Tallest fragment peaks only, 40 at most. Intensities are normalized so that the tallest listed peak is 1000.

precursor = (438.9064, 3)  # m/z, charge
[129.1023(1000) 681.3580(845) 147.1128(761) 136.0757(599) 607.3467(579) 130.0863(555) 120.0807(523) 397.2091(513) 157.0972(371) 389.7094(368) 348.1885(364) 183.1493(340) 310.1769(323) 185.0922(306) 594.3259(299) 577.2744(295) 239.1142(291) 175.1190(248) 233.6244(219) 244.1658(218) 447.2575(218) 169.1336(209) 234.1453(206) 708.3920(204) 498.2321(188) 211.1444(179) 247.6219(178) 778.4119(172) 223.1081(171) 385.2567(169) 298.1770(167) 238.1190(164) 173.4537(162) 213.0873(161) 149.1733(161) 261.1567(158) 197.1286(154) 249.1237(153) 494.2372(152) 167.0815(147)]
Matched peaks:
129.10,y1-H2O
130.09,y1-NH3
136.08,imm(Y)
147.11,y1
183.15,a2
211.14,b2
298.18,b3
310.18,y2
397.21,y3
494.24,internal PSATH
607.35,y5
708.39,y6
Rank 1: IPSATHTPISYK
Assignment confidence: 0.99
Molecular formula: C60H95N15O18
Calculated monoisotopic mass: 1313.6980 Da
Share of listed intensity explained: 43%
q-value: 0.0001
Protein: Divergent AAA domain protein (HMPREF0397_1931, D5RFE6)
Taxon: Fusobacterium nucleatum
Residues whose order the peaks leave open: I1-P2, A4-H6, P8-I9

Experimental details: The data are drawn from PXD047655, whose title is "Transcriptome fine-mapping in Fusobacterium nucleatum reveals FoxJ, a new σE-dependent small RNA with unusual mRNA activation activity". Sample: Fusobacterium nucleatum subsp. nucleatum ATCC 23726. Recorded for this sample: strain: ATCC 23726; material: cells; genome: NZ_CP028109.1. Proteolysis: trypsin. Instrument = Orbitrap Fusion; fragmentation = HCD.